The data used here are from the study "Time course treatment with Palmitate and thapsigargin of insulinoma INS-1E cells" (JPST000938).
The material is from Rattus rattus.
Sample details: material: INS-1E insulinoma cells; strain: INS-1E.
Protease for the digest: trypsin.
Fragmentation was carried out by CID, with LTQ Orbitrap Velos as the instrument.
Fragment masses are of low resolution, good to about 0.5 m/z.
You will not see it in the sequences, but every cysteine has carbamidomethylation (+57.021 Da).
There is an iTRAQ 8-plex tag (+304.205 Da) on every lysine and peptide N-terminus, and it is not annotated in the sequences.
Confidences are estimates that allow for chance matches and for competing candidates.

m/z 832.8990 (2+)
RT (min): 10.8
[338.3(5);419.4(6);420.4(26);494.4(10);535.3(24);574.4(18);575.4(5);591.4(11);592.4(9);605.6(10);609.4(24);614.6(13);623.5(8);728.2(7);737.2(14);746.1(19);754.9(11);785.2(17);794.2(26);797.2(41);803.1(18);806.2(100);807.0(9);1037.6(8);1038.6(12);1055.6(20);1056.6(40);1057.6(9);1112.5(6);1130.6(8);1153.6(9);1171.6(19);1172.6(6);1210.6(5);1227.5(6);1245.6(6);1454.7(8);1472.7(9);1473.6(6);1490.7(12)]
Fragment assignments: 494.4 y3 +YRR | 609.4 y4 +D | 1130.6 y8 | 1245.6 y9 +D | 623.5 y9(2+) | 420.4 b1 +D | 535.3 b2 +D | 1056.6 b6 | 1171.6 b7 +D | 1490.7 b9 +YR | 746.1 b9(2+) | 591.4 y4-H2O | 1112.5 y8-H2O | 1227.5 y9-H2O | 614.6 y9-H2O(2+) | 1038.6 b6-H2O | 1153.6 b7-H2O | 1472.7 b9-H2O | 1057.6 b6 M+1 | 1172.6 b7 M+1
Peptide call: DDYSRDDYRR (high)
Mods: only the fixed ones | Formula: C62[13C]7H105N22[15N]O25 | Error: -1.4 ppm | Intensity explained: 45% | Backbone bonds with an ion: 5 of 9 | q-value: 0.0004 | Order not fixed by the main ion series: Y3-D6, Y8-R9